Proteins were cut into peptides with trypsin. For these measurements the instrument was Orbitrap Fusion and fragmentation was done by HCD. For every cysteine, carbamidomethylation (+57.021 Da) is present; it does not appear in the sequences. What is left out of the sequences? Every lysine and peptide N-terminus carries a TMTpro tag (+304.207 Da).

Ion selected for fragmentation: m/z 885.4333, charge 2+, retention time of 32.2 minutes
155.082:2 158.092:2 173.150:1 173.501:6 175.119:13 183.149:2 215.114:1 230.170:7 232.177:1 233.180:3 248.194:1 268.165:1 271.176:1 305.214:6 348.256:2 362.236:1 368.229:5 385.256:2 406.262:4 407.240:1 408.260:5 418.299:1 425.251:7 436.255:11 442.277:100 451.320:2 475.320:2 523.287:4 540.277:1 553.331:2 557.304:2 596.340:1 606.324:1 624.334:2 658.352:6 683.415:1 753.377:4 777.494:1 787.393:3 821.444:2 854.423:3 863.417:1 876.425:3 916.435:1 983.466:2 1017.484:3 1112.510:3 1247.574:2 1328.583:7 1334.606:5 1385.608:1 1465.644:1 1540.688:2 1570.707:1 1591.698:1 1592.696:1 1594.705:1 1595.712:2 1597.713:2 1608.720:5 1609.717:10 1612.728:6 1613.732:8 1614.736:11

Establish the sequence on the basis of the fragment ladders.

Precursor m/z 885.4333 at 2+ works out to 1768.852 Da neutral mass.

From a start of water plus a proton (19.018), the y ions read from the C-terminal end:
y1 175.119: +156.101 = R
y3 385.256: +210.137 = a mass that would fit L/I + P
y4 442.277: +57.021 = G
y5 557.304: +115.027 = D
y6 658.352: +101.048 = T
y7 787.393: +129.041 = E
y8 916.435: +129.042 = E
y9 1017.484: +101.049 = T
y11 1247.574: +230.090 = a mass that would fit E + T, or M + V
y12 1334.606: +87.032 = S
Subtracting the last y ion from MH+: 435.25 = M with the terminal +304.21

b ladder, starting at 1.007 for a proton, read from the N-terminus:
b1 436.255: +435.248 = M with the terminal +304.21
b2 523.287: +87.032 = S
b3 624.334: +101.047 = T
b4 753.377: +129.043 = E
b5 854.423: +101.046 = T
b6 983.466: +129.043 = E
b7 1112.510: +129.044 = E
b9 1328.583: +216.073 = a mass that would fit D + T, or E + S
b10 1385.608: +57.025 = G
Last b -> MH+ - H2O (whole peptide): 366.24 = an unassigned stretch

Partial sequence: MSTETEETDG<210.137>R.

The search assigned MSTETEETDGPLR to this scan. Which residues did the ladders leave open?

Gap 210.137 -> PL (210.137)
The peptide's calculated mass is 1768.847 Da.

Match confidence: almost certain
Labelled peaks:
- int. GP, 155.082
- y1-NH3+, 158.092
- y1+, 175.119
- int. GPL, 268.165
- y2-NH3+, 271.176
- cleaved tag, 305.214
- y3-NH3+, 368.229
- y3+, 385.256
- a1+, 408.260
- y4-NH3+, 425.251
- b1+, 436.255
- y4+, 442.277
- b2+, 523.287
- y5-NH3+, 540.277
- y5+, 557.304
- a3+, 596.340
- b3-H2O+, 606.324
- b3+, 624.334
- y6+, 658.352
- b4+, 753.377
- y7+, 787.393
- b5+, 854.423
- precursor-H2O++, 876.425
- y8+, 916.435
- b6+, 983.466
- y9+, 1017.484
- b7+, 1112.510
- y11+, 1247.574
- b9+, 1328.583
- y12+, 1334.606
- b10+, 1385.608